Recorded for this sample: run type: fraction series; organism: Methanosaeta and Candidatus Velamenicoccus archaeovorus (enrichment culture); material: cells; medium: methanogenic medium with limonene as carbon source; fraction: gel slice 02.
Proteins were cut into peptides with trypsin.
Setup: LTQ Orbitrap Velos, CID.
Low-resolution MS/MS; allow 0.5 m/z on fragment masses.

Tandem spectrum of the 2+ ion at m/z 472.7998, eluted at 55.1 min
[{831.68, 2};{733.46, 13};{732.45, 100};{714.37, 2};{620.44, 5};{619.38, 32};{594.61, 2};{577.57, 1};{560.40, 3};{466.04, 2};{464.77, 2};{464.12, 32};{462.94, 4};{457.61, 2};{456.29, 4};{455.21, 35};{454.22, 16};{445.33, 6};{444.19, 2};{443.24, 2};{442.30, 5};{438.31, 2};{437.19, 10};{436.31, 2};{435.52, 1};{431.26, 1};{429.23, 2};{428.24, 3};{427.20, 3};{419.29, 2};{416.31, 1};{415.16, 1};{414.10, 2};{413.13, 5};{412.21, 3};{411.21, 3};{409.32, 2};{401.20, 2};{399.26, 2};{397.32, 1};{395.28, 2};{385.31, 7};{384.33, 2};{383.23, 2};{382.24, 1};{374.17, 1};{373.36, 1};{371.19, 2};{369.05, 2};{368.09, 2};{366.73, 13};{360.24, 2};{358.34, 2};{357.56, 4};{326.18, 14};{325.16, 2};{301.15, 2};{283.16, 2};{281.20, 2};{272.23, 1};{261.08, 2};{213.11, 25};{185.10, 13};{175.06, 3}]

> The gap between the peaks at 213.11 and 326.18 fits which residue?
That is a gap of 113.07, so it matches leucine or isoleucine (L/I) (residue mass 113.08).

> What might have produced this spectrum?
IVLFSPLR 98%

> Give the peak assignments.
- y6, 732.45
- y4-NH3 or b4-H2O, 455.21
- y5, 619.38
- p-H2O++, 464.12
- b2, 213.11
- y4-H2O, 454.22
- b3, 326.18
- a2, 185.10
- y6 M+1, 733.46
- y6++, 366.73
- y3, 385.31
- a4, 445.33
- y5 M+1, 620.44
- y1, 175.06
- b5, 560.40

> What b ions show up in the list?
b2, b3 and b5.

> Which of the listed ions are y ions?
y1, y3, y5 and y6.